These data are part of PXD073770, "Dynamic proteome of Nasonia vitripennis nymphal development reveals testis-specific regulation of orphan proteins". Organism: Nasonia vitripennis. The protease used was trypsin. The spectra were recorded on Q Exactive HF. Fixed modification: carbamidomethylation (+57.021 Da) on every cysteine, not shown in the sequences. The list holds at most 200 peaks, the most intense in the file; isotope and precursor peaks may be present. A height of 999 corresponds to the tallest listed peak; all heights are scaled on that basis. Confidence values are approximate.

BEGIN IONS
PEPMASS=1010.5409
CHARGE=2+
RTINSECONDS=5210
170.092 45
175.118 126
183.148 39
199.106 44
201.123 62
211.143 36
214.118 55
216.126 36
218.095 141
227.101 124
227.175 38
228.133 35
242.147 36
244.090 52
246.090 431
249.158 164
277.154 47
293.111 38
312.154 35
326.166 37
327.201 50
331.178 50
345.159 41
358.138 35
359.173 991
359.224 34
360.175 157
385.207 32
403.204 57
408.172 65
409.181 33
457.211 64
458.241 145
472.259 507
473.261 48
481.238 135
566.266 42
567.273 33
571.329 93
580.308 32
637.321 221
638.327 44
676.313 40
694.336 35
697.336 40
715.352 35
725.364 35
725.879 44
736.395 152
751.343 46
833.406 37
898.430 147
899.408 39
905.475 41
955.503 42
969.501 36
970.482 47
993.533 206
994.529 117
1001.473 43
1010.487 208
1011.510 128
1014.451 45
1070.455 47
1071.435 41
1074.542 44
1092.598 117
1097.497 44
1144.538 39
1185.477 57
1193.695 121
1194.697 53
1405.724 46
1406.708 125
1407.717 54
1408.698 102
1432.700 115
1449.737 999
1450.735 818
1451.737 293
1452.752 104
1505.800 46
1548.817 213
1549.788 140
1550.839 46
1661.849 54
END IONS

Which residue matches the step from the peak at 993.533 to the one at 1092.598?
The gap equals 99.065 and corresponds to valine (V), which has a residue mass of 99.068.

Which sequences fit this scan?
{"NMIIVPEMVGSIVGVYNGK": 0.90}

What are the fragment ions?
1449.737 y14; 359.173 b3; 1450.735 y14 13C; 472.259 b4; 246.090 b2; 1451.737 y14 13C2; 637.321 y6; 1548.817 y15; 993.533 y10; 360.175 b3 13C; 736.395 y7; 218.095 a2; 481.238 y4; 227.101 int(PE); 994.529 y10 13C; 1092.598 y11; 1432.700 y14-NH3; 1452.752 y14 13C3; 571.329 b5; 457.211 int(VPEM); 201.123 int(SI); 331.178 a3; 473.261 b4 13C; 638.327 y6 13C; 199.106 int(PE-CO); 227.175 int(II); 725.364 y14++; 580.308 y5

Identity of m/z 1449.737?
At m/z 1449.737: y14, corresponding to the last 14 residues (PEMVGSIVGVYNGK), charge 1+.

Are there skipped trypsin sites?
None present.